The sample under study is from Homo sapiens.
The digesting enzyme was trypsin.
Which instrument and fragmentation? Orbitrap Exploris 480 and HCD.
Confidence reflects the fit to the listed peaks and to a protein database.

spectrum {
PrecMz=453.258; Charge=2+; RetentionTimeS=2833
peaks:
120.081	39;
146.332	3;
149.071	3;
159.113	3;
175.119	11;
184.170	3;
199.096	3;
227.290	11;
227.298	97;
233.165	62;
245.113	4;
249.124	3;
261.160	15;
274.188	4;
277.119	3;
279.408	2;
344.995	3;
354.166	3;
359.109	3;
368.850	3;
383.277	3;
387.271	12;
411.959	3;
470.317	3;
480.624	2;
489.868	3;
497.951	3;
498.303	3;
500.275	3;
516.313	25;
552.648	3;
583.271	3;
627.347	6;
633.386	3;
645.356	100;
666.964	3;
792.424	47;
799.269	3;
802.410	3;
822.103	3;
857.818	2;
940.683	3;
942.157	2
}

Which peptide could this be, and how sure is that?
LFEELVR (very strong, 99%)

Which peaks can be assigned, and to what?
| m/z | ion |
|---|---|
| 120.081 | imm. F |
| 175.119 | y1+ |
| 233.165 | a2+ |
| 249.124 | int. FE-CO |
| 261.160 | b2+ |
| 274.188 | y2+ |
| 277.119 | int. FE |
| 387.271 | y3+ |
| 498.303 | y4-H2O+ |
| 516.313 | y4+ |
| 627.347 | y5-H2O+ |
| 645.356 | y5+ |
| 792.424 | y6+ |

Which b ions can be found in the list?
b2.

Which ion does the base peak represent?
You are looking at y5+ at m/z 645.356, which corresponds to the last 5 residues (EELVR), charge 1+.

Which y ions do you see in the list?
y1, y2, y3, y4, y5 and y6.